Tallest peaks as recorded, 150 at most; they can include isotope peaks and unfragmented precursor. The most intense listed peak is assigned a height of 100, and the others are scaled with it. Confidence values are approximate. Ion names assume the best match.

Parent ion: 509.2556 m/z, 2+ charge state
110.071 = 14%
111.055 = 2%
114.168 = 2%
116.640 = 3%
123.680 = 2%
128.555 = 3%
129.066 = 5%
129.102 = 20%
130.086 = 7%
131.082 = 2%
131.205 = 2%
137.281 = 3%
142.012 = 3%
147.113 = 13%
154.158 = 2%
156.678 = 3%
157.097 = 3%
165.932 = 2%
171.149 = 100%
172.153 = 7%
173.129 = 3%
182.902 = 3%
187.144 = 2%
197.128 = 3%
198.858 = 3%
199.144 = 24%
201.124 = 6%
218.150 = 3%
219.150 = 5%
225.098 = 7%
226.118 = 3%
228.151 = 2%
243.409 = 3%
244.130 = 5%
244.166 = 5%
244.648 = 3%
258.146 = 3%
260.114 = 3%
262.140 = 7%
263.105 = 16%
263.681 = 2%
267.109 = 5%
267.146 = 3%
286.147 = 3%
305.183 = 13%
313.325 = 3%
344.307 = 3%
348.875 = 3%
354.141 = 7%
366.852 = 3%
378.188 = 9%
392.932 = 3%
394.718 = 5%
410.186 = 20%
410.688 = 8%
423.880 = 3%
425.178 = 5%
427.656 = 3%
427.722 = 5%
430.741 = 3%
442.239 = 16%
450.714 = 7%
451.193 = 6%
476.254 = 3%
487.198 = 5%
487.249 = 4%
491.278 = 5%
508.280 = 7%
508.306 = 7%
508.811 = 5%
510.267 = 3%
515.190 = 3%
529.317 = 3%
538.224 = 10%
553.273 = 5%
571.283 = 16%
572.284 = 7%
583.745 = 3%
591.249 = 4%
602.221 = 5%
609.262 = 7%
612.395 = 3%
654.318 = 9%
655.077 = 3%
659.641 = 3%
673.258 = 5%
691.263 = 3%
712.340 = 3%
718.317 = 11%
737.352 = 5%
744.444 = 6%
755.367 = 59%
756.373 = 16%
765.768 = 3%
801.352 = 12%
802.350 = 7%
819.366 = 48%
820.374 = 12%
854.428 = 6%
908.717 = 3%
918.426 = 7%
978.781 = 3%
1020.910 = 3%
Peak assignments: 147.113 [y1], 218.150 [y2], 305.183 [y3], 442.239 [y4], 571.283 [y5], 286.147 [y5²⁺], 718.317 [y6], 819.366 [y7], 410.186 [y7²⁺], 918.426 [y8], 199.144 [b2], 129.102 [y1-H2O], 130.086 [y1-NH3], 201.124 [y2-NH3], 553.273 [y5-H2O], 654.318 [y6-CH4SO], 755.367 [y7-CH4SO], 801.352 [y7-H2O], 378.188 [y7-CH4SO²⁺], 450.714 [y8-H2O²⁺], 171.149 [a2], 225.098 [int HS], 267.109 [int EH], 354.141 [int EHS], 425.178 [int EHSA], 515.190 [int TM[+15.9949]EH], 110.071 [imm H], 172.153 [a2 isotope], 410.688 [y7²⁺ isotope], 572.284 [y5 isotope], 756.373 [y7-CH4SO isotope], 802.350 [y7-H2O isotope], 820.374 [y7 isotope]
Putative peptide: VVTM[+15.9949]EHSAK
Estimated probability: 99%
Modified residues: oxidation on M4; Elemental formula: C42H72N12O15S; Source protein: Succinyl-CoA:3-ketoacid coenzyme A transferase 1, mitochondrial (OXCT1, P55809); Measured neutral mass: 1016.497 Da

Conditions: Source species: Homo sapiens. Ions fragmented via HCD.